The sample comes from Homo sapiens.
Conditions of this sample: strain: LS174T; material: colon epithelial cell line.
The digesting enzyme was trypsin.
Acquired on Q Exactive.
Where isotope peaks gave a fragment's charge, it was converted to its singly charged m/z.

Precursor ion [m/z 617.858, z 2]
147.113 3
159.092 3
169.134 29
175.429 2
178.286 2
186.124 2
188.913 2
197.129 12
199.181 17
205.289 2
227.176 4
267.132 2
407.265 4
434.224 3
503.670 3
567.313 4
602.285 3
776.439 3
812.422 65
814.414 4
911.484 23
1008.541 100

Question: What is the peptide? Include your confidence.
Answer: LLPVFEEFLK (99%)

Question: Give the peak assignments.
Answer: y1 at 147.113; y3 at 407.265; y6 at 812.422; y7 at 911.484; y8 at 1008.541; b2 at 227.176; a2 at 199.181; PV-CO internal at 169.134; PV internal at 197.129; PVFEE internal at 602.285